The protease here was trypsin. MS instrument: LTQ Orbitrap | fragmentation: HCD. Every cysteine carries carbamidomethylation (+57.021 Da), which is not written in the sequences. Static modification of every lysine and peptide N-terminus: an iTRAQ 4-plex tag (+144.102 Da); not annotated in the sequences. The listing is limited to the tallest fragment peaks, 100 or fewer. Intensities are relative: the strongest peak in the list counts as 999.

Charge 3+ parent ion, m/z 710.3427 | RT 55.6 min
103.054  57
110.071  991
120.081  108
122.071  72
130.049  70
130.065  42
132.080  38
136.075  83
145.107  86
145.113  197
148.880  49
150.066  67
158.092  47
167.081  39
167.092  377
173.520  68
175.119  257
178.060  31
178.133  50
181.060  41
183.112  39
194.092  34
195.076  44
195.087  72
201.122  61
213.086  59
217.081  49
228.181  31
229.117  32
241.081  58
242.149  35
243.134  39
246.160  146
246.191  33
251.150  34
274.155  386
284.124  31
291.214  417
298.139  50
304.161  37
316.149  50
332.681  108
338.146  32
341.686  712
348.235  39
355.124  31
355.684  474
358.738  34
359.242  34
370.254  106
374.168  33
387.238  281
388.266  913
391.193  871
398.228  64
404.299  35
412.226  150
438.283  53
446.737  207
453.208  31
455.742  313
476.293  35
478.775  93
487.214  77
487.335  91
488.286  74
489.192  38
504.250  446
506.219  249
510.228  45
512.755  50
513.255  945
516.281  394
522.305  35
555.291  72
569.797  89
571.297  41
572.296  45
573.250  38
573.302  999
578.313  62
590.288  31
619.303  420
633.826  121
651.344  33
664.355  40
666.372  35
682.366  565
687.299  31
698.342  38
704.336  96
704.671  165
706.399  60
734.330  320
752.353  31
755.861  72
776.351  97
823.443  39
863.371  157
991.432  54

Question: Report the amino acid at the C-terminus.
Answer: Arginine, i.e. R.

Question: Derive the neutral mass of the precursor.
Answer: From (m/z − 1.00728) × 3 we get 2128.006 Da.

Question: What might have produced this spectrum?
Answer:
  ELEGHISDLQEDLDSER 99%

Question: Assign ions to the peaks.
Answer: 110.071 (immonium H); 145.107 (whole tag); 158.092 (y1-17); 167.092 (int. GH-28); 175.119 (y1); 183.112 (int. IS-18); 195.087 (int. GH); 201.122 (int. IS); 217.081 (int. SE); 229.117 (int. DL); 242.149 (int. LQ); 243.134 (int. LE); 246.160 (a1); 251.150 (int. HI); 274.155 (b1); 298.139 (int. ISD-18); 304.161 (y2); 316.149 (int. ISD); 355.684 (b5^2); 359.242 (a2); 374.168 (y3-17); 387.238 (b2); 391.193 (y3); 412.226 (b6^2); 446.737 (b7-18^2); 453.208 (int. HISD); 455.742 (b7^2); 487.214 (y8-18^2); 488.286 (a3); 489.192 (y4-17); 504.250 (b8-18^2); 506.219 (y4); 513.255 (b8^2); 516.281 (b3); 555.291 (b4-18); 569.797 (b9^2); 573.302 (b4); 619.303 (y5); 633.826 (b10^2); 698.342 (b11^2); 704.336 (prec-18^3); 704.671 (prec-17^3); 734.330 (y6); 755.861 (b12^2); 823.443 (b6); 863.371 (y7); 991.432 (y8)

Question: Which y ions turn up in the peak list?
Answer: y1, y2, y3, y4, y5, y6, y7 and y8.

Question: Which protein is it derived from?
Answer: Myosin-11 (MYH11, P35749), residues 1115 to 1131.